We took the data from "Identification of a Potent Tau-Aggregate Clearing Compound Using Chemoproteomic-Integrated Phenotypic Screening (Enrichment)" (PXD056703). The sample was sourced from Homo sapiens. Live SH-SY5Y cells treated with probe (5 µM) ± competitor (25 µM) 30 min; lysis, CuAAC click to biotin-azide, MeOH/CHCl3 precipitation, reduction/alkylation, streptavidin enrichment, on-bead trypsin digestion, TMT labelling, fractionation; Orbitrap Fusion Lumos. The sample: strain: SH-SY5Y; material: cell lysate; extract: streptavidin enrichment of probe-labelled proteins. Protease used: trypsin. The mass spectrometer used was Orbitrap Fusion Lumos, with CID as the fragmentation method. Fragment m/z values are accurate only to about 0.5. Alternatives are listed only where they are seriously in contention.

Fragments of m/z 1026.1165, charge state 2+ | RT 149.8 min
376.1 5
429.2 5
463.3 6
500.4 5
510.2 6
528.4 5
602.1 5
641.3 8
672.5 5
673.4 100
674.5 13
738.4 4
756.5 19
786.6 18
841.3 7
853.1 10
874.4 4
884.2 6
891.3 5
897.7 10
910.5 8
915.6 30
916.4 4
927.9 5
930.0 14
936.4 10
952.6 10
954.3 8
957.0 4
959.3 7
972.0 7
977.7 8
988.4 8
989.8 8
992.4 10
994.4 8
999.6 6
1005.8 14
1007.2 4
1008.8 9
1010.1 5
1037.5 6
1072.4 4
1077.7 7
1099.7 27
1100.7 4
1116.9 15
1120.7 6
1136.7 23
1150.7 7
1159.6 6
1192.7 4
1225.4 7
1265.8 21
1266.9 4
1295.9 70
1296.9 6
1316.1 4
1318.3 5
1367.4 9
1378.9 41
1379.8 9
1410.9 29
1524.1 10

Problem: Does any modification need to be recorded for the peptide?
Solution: Yes. To report: a TMT 6/10/11-plex tag on K17.

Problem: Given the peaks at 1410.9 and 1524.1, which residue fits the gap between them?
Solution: With a residue mass of 113.1, leucine or isoleucine (L/I) matches the gap of 113.2.

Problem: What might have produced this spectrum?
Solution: LVSDIIDPVALEIPLSK(+229.16)
Certainty: 99%

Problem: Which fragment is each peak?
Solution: 463.3 = y2 | 500.4 = a5 | 528.4 = b5 | 641.3 = b6 | 673.4 = y4 | 674.5 = y4 M+1 | 738.4 = b7-18 | 756.5 = b7 | 786.6 = y5 | 897.7 = y6-18 | 915.6 = y6 | 952.6 = b9 | 1099.7 = y8 | 1100.7 = y8 M+1 | 1136.7 = b11 | 1265.8 = b12 | 1266.9 = b12 M+1 | 1295.9 = y10 | 1296.9 = y10 M+1 | 1378.9 = b13 | 1379.8 = b13 M+1 | 1410.9 = y11 | 1524.1 = y12

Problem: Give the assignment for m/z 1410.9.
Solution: At m/z 1410.9: y11, corresponding to the last 11 residues (DPVALEIPLSK), charge 1+.

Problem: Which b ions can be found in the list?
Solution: b5, b6, b7, b9, b11, b12 and b13.

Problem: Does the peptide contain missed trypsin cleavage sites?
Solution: No.